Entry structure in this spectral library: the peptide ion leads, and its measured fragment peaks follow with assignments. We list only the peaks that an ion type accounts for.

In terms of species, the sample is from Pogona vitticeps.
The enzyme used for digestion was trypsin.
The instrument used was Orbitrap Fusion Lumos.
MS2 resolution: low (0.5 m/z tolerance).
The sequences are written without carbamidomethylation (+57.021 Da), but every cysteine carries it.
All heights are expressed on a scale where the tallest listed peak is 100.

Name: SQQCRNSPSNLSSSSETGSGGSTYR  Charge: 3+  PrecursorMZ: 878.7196
580.41	25	b10++
636.99	36	b11++
640.38	30	y6+
680.44	15	b12++
727.38	26	y7+
784.42	70	y8+
861.40	64	b7+
872.87	30	p-H2O+++
885.46	100	y9+
926.29	15	b17++
1014.48	49	y10+
1027.43	17	b9-H2O+
1045.54	21	b9+
1083.56	15	y11-H2O+
1101.57	67	y11+
1146.14	15	y22++
1159.56	30	b10+
1188.55	54	y12+
1272.59	28	b11+
1275.58	81	y13+
1344.63	20	y14-H2O+
1359.64	21	b12+
1362.61	93	y14+
1475.72	15	y15+
Confidence: 99%

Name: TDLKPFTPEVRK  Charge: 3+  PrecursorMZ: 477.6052
217.18	16	b2+
314.96	60	y5++
402.36	22	y3+
440.34	10	b4-H2O+
531.40	23	y4+
551.61	15	y9++
555.46	15	b5+
611.42	12	y5-NH3+
628.49	100	y5+
665.64	16	y11++
684.48	11	b6-H2O+
702.46	21	b6+
729.42	12	y6+
785.45	10	b7-H2O+
803.46	11	b7+
973.57	34	y8+
Confidence: 99%

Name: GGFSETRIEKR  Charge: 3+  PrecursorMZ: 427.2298
175.15	5	y1+
303.26	7	y2+
389.35	5	y9+++
401.82	16	y6++
466.34	15	y7++
510.09	100	y8++
583.50	28	y9++
612.06	3	y10++
Confidence: 99%

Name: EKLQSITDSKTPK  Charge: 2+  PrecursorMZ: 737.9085
226.20	46	y2-H2O+
240.18	55	b2-H2O+
244.27	56	y2+
560.42	47	y5+
609.62	45	y11++
675.39	66	y6+
699.58	98	b6+
776.42	74	y7+
889.45	64	y8+
976.57	100	y9+
1104.62	75	y10+
1217.71	88	y11+
1231.68	53	b11+
Confidence: 99%